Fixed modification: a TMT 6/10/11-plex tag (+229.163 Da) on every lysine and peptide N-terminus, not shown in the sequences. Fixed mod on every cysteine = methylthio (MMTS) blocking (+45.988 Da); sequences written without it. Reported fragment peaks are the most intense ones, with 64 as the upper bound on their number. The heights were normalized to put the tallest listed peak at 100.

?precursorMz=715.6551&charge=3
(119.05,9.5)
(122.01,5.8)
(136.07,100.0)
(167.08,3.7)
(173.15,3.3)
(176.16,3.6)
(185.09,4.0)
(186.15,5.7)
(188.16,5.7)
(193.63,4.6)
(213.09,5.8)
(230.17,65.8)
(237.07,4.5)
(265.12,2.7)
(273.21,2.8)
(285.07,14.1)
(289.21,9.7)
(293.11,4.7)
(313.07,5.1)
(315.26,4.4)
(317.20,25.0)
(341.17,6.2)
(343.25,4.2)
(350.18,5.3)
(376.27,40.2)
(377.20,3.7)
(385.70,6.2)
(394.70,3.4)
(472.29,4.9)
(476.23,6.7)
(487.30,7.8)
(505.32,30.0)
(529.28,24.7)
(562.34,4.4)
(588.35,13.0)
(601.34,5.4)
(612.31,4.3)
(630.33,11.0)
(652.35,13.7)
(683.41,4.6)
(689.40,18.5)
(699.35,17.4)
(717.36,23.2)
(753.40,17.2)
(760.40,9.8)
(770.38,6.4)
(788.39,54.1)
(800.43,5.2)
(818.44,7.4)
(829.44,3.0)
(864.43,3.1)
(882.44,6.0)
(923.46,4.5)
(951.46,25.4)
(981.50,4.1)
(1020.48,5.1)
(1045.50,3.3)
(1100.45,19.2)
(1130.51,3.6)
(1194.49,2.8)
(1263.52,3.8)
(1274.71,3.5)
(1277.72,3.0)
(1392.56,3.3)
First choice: SPDTSAYCYETM[+15.9949]EK, confident
Formula: C85[13C]8H143N17[15N]2O32S3 | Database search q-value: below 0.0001 | Observed mass: 2143.943 Da
Fragment ions: 136.07 = imm. Y, 185.09 = internal PD-CO, 213.09 = internal PD, 230.17 = intact tag, 265.12 = internal YE-CO, 285.07 = internal YC-CO, 289.21 = a1, 293.11 = internal YE, 313.07 = internal YC, 317.20 = b1, 376.27 = y1, 377.20 = y4^2+, 487.30 = y2-H2O, 505.32 = y2, 529.28 = b3, 588.35 = y3-CH4SO, 612.31 = b4-H2O, 630.33 = b4, 652.35 = y3, 699.35 = b5-H2O, 717.36 = b5, 753.40 = y4, 760.40 = a6, 770.38 = b6-H2O, 788.39 = b6, 818.44 = y5-CH4SO, 864.43 = y5-H2O, 882.44 = y5, 923.46 = a7, 951.46 = b7, 981.50 = y6-CH4SO, 1045.50 = y6, 1100.45 = b8, 1194.49 = y7, 1263.52 = b9, 1392.56 = b10

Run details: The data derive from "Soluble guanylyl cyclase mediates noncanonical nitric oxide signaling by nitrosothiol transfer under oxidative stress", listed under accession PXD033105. The study's record names Mus musculus and Rattus norvegicus. The study asks how soluble guanylyl cyclase (GC1) alpha subunit transfers nitrosothiols to other proteins (transnitrosation) under oxidative stress, including to oxidized thioredoxin 1 and RhoA. Cysteine S-nitrosation targets were identified by TMT-labelled quantitative proteomics with biotin-switch enrichment of modified peptides. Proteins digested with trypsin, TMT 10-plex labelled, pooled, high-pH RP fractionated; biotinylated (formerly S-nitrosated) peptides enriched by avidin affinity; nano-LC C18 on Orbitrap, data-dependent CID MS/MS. Cleaved with trypsin. The instrument used was Q Exactive HF.